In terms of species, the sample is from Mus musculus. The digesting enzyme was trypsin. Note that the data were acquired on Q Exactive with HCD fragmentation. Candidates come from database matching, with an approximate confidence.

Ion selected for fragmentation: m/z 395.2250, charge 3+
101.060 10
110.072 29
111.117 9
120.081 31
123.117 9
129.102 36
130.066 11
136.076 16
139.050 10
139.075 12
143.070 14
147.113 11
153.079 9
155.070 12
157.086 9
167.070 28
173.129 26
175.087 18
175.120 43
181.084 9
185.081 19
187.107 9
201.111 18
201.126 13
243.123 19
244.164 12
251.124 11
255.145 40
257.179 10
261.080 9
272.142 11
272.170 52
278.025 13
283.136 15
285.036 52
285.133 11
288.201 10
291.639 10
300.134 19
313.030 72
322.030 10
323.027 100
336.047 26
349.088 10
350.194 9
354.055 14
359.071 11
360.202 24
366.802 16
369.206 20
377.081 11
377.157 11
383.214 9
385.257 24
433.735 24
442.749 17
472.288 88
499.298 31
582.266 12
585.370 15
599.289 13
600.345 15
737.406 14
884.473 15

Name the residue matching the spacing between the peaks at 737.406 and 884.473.
A residue mass of 147.068, that of phenylalanine (F), matches the observed gap of 147.067.

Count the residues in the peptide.
A total of 10 residues.

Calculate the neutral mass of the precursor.
Multiplying (m/z − 1.00728) by 3 gives a neutral mass of 1182.653 Da.

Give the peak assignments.
* 110.072 = H immonium
* 120.081 = F immonium
* 175.120 = y1
* 187.107 = b2
* 288.201 = y2
* 360.202 = y6-H2O++
* 369.206 = y6++
* 433.735 = y7-H2O++
* 499.298 = y4
* 600.345 = y5
* 737.406 = y6
* 884.473 = y7

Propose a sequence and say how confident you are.
VSLFHTPNLR (confidence 99%)

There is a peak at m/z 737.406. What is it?
Ion: y6. m/z: 737.406. Corresponds to the last 6 residues (HTPNLR), charge 1+.

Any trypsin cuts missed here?
None were missed.

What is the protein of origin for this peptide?
CDP-diacylglycerol--glycerol-3-phosphate 3-phosphatidyltransferase, mitochondrial (Pgs1, Q8BHF7), residues 189 to 198.